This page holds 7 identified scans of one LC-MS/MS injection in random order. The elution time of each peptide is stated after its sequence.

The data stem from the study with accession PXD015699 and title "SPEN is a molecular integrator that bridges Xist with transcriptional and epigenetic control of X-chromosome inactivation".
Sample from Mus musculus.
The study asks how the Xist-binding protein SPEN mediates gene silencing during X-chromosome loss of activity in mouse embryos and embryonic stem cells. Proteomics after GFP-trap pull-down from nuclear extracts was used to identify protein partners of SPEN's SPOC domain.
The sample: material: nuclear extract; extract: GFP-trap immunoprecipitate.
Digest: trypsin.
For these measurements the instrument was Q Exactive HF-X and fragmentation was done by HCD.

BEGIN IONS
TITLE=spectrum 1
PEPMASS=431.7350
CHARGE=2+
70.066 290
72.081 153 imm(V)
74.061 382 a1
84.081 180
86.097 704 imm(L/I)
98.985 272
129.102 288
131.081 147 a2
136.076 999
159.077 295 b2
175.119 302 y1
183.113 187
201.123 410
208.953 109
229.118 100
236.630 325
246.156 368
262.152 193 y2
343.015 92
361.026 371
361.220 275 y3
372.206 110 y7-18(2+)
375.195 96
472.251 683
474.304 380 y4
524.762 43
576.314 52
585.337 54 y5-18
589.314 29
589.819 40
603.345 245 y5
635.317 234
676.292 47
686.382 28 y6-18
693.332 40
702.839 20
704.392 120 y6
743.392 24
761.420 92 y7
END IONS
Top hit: TGTELVSR
P(correct): 99%
RT: 25.8 min

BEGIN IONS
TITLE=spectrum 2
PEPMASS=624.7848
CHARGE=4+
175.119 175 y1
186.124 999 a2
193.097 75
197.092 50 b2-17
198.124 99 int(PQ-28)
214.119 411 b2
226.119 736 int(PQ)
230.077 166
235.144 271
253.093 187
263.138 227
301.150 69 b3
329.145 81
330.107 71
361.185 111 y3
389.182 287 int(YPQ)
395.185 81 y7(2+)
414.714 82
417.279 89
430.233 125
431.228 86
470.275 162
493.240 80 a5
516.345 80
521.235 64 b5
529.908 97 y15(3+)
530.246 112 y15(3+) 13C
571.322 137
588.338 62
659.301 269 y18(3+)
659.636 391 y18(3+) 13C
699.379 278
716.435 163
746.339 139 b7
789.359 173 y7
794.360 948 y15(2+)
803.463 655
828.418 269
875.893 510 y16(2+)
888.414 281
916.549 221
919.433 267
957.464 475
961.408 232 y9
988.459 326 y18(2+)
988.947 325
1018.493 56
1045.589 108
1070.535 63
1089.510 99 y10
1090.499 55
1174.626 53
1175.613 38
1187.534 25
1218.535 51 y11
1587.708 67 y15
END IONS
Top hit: NVSGYPQYPSGQEKGDFGSHGER
P(correct): 99%
RT: 34.2 min

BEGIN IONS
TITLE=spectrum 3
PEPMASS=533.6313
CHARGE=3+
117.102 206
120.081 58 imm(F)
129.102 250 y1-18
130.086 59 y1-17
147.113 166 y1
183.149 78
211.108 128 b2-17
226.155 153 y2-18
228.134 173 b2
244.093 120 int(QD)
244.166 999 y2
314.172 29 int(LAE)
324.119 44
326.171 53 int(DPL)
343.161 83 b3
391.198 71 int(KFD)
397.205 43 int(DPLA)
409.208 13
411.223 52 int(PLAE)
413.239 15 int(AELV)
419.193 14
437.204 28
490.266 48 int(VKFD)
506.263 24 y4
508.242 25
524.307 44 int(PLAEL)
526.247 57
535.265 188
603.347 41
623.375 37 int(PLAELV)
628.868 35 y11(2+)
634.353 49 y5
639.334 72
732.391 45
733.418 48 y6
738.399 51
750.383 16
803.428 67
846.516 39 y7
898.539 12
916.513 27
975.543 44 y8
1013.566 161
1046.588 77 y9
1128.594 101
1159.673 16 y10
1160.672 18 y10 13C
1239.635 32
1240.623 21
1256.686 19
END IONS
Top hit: VQDPLAELVKFDPK
P(correct): 99%
RT: 73.9 min

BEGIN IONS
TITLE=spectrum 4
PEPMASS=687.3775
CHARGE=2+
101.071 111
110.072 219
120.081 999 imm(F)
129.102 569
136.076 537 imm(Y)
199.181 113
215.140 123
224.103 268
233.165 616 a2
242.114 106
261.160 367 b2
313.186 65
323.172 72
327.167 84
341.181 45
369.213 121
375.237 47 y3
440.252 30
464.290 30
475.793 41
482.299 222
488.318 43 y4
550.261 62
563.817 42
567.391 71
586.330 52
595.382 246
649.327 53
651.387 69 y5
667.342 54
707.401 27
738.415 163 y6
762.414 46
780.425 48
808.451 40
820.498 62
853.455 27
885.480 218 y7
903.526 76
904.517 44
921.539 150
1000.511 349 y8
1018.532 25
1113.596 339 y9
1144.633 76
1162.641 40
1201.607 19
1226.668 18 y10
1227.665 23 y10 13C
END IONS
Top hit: FLIDFSYLLSR
P(correct): 99%
RT: 102.8 min

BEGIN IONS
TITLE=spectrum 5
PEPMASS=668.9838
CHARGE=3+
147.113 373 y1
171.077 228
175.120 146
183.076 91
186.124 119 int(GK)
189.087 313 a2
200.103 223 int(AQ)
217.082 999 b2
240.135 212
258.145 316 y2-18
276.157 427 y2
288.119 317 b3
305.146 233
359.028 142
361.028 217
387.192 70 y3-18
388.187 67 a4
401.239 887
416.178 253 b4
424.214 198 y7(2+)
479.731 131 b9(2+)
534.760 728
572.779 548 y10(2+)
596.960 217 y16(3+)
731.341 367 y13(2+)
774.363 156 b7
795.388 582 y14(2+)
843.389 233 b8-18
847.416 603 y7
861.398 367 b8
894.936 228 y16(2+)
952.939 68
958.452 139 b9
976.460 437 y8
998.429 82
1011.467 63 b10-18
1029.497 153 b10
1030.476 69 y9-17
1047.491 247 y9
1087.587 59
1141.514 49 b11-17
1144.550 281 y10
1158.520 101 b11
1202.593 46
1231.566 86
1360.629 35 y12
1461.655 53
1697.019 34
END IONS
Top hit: TDAQKTESPAEGKEQEEK
P(correct): 99%
RT: 16.9 min

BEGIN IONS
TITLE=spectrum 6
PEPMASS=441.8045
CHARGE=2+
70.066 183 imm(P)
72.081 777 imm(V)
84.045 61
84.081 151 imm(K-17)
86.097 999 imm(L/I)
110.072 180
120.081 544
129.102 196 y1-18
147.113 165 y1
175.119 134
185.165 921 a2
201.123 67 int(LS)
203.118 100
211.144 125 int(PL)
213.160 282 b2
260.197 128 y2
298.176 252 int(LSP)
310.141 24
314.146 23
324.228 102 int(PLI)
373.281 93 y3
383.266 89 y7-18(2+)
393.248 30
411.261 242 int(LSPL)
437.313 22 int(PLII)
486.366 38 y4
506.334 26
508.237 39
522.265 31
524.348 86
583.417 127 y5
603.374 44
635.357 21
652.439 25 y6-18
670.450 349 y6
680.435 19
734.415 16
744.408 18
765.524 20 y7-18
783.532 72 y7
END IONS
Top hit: VLSPLIIK
P(correct): 99%
RT: 56.8 min

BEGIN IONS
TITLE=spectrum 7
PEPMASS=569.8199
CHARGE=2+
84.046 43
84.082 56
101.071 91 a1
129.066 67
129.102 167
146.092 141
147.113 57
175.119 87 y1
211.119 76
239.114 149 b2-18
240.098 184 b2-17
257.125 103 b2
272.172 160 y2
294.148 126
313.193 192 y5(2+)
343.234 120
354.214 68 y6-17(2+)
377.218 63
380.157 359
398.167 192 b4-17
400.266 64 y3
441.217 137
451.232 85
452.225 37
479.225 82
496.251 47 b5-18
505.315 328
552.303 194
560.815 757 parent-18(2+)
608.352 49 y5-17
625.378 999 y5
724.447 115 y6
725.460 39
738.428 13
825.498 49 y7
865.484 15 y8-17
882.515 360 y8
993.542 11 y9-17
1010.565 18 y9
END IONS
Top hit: QQGTVPQKPR
P(correct): 99%
RT: 18.3 min